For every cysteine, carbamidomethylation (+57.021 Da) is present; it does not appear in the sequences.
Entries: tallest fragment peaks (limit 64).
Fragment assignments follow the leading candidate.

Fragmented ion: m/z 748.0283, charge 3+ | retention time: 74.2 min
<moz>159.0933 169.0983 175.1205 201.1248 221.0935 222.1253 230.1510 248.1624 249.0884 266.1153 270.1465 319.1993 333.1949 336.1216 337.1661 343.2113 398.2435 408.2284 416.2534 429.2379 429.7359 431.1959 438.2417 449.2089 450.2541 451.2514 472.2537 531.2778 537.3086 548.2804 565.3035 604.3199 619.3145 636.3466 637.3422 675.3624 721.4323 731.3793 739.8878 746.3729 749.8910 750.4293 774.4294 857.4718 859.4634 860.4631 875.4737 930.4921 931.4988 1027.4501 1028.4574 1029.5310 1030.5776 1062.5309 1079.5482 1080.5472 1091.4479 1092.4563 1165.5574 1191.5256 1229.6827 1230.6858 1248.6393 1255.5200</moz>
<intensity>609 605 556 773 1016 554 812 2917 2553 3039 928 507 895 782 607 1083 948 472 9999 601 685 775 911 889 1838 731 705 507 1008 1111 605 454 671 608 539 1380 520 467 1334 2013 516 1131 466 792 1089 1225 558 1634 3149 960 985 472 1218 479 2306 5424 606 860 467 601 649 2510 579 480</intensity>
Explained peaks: {"y1": 175.1205, "y3": 343.2113, "y4": 472.2537, "y10": 1091.4479, "b3": 337.1661, "b4": 450.2541, "b6": 604.3199, "b7": 675.3624, "b8": 774.4294, "b9": 875.4737, "b9++": 438.2417, "y10-CH4SO": 1027.4501, "b9-H2O": 857.4718, "b9-H2O++": 429.2379, "b9-NH3++": 429.7359, "y10-CH4SO M+1": 1028.4574}
Possible sequences: {"HQAIPGAVTLYGANM[Oxidation]DDEPAR": "90%"}
PTMs: oxidation on M15
Monoisotopic mass: 2241.0484 Da
Mass error: +6.5 ppm
Matched intensity: 17%
Cleavages seen: 10 of 20
Source protein: Heparanase (A0A8R1WL61)
Residues: 347-367
Species: Bombyx mori
Observed mass: 2241.063 Da
Residues the ladder does not order: H1-A3, P5-G6, L10-Y11, G12-D17, P19-A20

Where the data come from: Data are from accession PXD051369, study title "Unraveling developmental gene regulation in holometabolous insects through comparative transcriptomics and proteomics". The analysed material came from Bombyx mori. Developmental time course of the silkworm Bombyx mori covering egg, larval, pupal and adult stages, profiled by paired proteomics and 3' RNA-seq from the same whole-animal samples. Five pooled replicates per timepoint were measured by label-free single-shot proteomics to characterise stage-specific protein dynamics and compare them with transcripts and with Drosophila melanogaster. Sample conditions: material: whole animal; time: egg, freshly laid (white); stage: egg. Digested with trypsin. Acquisition: HCD on Orbitrap Exploris 480.